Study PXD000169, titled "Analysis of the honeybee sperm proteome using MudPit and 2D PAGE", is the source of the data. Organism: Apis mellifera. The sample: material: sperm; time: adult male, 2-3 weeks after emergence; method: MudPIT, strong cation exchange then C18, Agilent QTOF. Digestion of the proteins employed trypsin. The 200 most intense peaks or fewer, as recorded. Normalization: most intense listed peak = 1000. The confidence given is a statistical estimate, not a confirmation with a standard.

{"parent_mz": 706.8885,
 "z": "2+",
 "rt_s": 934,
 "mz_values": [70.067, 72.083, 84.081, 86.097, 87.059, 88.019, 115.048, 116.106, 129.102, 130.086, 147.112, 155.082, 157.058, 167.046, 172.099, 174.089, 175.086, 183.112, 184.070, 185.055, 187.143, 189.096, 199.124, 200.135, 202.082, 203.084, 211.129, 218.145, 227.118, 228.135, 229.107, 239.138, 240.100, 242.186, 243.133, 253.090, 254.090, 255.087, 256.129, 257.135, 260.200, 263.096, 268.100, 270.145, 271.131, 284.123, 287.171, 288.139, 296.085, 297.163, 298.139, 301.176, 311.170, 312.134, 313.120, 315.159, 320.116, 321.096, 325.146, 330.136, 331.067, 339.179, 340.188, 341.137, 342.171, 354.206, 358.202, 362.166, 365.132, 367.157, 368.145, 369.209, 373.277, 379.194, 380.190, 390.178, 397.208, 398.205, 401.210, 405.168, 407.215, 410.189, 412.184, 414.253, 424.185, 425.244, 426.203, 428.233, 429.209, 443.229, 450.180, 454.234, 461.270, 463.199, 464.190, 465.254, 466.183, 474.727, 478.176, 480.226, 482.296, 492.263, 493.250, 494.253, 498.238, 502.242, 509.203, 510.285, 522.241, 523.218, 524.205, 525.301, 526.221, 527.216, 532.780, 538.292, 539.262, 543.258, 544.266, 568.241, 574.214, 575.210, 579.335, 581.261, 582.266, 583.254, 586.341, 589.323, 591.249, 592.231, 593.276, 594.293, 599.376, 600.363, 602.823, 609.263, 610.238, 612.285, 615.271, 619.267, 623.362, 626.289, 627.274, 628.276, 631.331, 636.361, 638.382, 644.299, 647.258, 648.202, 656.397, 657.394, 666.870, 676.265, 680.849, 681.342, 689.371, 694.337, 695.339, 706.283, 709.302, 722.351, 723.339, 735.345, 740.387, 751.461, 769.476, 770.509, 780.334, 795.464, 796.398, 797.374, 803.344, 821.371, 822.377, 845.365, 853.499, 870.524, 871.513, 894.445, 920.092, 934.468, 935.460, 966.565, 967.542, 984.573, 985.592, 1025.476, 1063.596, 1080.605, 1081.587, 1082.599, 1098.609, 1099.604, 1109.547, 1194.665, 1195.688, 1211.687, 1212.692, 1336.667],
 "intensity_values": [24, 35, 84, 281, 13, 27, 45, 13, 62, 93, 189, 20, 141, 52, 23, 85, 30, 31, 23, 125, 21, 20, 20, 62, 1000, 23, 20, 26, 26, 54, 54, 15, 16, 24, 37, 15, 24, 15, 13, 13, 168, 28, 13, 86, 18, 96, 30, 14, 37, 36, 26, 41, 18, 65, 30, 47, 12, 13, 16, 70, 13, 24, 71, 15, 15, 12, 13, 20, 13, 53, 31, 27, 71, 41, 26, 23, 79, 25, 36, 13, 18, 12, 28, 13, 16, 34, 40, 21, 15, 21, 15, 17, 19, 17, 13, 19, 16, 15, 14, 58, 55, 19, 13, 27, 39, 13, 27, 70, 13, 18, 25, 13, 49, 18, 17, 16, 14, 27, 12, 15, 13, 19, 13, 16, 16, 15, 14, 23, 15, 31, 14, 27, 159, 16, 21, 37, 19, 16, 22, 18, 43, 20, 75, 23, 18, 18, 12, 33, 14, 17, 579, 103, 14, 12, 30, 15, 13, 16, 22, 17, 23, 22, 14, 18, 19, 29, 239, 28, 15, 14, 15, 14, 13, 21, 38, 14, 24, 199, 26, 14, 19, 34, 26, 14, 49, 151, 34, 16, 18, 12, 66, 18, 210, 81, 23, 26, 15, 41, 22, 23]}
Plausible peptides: {"SNINNTIGPELIK": "99%"}
Molecular formula: C61H105N17O21
Explained intensity: 64%
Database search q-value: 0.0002
Species: Apis mellifera
Measured neutral mass: 1411.762 Da
Assignments: 147.11 = y1; 260.20 = y2; 373.28 = y3; 599.38 = y5; 656.40 = y6; 769.48 = y7; 870.52 = y8; 984.57 = y9; 1098.61 = y10; 1211.69 = y11; 202.08 = b2; 315.16 = b3; 429.21 = b4; 543.26 = b5; 644.30 = b6; 129.10 = y1-H2O; 130.09 = y1-NH3; 242.19 = y2-H2O; 638.38 = y6-H2O; 751.46 = y7-H2O; 853.50 = y8-NH3; 966.57 = y9-H2O; 967.54 = y9-NH3; 1080.61 = y10-H2O; 1081.59 = y10-NH3; 1194.67 = y11-NH3; 184.07 = b2-H2O; 185.06 = b2-NH3; 297.16 = b3-H2O; 298.14 = b3-NH3; 412.18 = b4-NH3; 526.22 = b5-NH3; 626.29 = b6-H2O; 627.27 = b6-NH3; 796.40 = b8-H2O; 797.37 = b8-NH3; 894.45 = b9-NH3; 174.09 = a2; 287.17 = a3; 401.21 = a4; 155.08 = int(GP); 200.14 = int(NI-CO); 228.14 = int(NI); 243.13 = int(EL); 284.12 = int(GPE); 312.13 = int(NNT-H2O); 330.14 = int(NNT); 340.19 = int(PEL); 342.17 = int(NIN); 369.21 = int(TIGP); 397.21 = int(IGPE); 443.23 = int(INNT); 70.07 = imm(P); 84.08 = imm(K-NH3); 86.10 = imm(L/I); 203.08 = b2 M+1; 398.21 = int(IGPE) M+1; 527.22 = b5-NH3 M+1; 544.27 = b5 M+1; 628.28 = b6-NH3 M+1; 657.39 = y6 M+1; 871.51 = y8 M+1; 985.59 = y9 M+1; 1082.60 = y10-NH3 M+1; 1099.60 = y10 M+1; 1195.69 = y11-NH3 M+1; 1212.69 = y11 M+1